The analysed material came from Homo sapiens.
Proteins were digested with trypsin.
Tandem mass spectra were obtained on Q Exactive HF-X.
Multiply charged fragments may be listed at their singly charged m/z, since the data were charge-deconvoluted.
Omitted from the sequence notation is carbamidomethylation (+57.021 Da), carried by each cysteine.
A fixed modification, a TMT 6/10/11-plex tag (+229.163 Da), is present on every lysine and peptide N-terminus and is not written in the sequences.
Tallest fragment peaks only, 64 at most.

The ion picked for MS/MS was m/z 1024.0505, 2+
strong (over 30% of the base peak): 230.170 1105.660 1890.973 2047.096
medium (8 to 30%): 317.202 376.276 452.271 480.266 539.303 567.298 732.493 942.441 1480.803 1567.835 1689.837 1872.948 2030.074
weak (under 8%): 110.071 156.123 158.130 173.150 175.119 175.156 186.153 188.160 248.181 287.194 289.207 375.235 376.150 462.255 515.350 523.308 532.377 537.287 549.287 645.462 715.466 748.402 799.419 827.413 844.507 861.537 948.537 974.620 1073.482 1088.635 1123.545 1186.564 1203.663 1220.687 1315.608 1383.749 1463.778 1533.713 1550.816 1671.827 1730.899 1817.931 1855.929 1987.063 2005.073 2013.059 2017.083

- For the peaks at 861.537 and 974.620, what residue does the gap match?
  The step is 113.083; leucine or isoleucine (L/I) has residue mass 113.084 and matches it.

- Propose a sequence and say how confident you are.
  SYSPYDMLESIRK - 99%

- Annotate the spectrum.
  230.170 is tag ion | 289.207 is a1 | 317.202 is b1 | 376.150 is int(PYD) | 376.276 is y1 | 452.271 is a2 | 462.255 is b2-H2O | 480.266 is b2 | 515.350 is y2-NH3 | 532.377 is y2 | 539.303 is a3 | 549.287 is b3-H2O | 567.298 is b3 | 645.462 is y3 | 715.466 is y4-NH3 | 732.493 is y4 | 799.419 is a5 | 827.413 is b5 | 844.507 is y5-NH3 | 861.537 is y5 | 942.441 is b6 | 974.620 is y6 | 1073.482 is b7 | 1088.635 is y7-NH3 | 1105.660 is y7 | 1186.564 is b8 | 1203.663 is y8-NH3 | 1220.687 is y8 | 1315.608 is b9 | 1383.749 is y9 | 1463.778 is y10-NH3 | 1480.803 is y10 | 1550.816 is y11-NH3 | 1567.835 is y11 | 1671.827 is b12 | 1730.899 is y12 | 2047.096 is p

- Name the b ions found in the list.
  b1, b2, b3, b5, b6, b7, b8, b9 and b12.